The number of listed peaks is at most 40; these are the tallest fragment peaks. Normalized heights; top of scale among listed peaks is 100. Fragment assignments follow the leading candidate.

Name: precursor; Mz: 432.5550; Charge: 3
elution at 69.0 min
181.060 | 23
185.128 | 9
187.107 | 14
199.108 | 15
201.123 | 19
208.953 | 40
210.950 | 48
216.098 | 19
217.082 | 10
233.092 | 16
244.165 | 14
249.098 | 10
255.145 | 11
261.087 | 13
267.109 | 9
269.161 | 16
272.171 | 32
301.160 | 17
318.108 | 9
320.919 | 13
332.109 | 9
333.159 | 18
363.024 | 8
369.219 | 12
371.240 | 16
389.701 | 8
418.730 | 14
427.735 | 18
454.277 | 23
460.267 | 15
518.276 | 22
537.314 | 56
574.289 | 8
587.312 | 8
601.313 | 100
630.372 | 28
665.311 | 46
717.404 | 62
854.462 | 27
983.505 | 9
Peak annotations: 460.267 -> y3; 630.372 -> y5; 717.404 -> y6; 854.462 -> y7; 427.735 -> y7^2+; 983.505 -> y8; 216.098 -> b2; 418.730 -> y7-H2O^2+
Sequences that fit:
1. SQPEHSGIWVR (99%)
Mods: none
Chemical formula: C57H86N18O17
Mass error: +1.0 ppm
Backbone bonds with an ion: 6 of 10
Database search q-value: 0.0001
From protein: Protein BatD (CT0078, Q8KG90)
Species: Chlorobaculum tepidum
Neutral mass: 1294.643 Da

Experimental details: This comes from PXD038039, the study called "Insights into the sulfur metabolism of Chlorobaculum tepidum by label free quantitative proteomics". Material from Chlorobaculum tepidum TLS was analysed. Sample details: material: whole cell lysate; time: 40 hours post incubation. Proteins were cut into peptides with trypsin. Fragmentation technique: HCD.